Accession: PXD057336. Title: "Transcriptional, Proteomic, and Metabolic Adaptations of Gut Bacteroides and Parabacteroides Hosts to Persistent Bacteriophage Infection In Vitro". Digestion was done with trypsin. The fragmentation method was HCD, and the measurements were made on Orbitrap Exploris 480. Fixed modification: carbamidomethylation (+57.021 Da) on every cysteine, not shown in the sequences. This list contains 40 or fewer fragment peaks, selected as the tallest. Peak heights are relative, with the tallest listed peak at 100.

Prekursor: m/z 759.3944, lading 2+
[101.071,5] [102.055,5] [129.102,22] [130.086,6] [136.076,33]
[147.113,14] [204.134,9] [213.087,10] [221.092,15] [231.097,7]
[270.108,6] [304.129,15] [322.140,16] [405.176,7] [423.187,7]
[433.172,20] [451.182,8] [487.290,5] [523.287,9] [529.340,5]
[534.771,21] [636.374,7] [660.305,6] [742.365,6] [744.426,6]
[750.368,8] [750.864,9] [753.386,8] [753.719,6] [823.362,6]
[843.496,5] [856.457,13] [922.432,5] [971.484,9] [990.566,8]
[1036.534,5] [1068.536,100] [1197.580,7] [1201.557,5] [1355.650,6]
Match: KGLCSIYDTYLGK
Estimated probability: 90%
Mods: only the fixed ones | Formula: C68H108N16O21S | Theoretical neutral mass: 1516.7596 Da | Precursor mass error: +9.7 ppm | Share of listed intensity explained: 22% | Backbone bonds with an ion: 3 of 12 | Measured neutral mass: 1516.774 Da
Fragment matches: 129.10 is y1-H2O | 130.09 is y1-NH3 | 136.08 is Y immonium | 147.11 is y1 | 204.13 is y2 | 750.37 is parent-H2O 2+ | 750.86 is parent-NH3 2+ | 1201.56 is b10
Further peaks fit a co-eluting peptide: YGTEPDGYINYVK (2+), giving 221.09 is b2 | 322.14 is b3 | 451.18 is b4 | 523.29 is y4 | 636.37 is y5 | 856.46 is y7 | 971.48 is y8 | 1068.54 is y9 | 1197.58 is y10 | 1355.65 is y12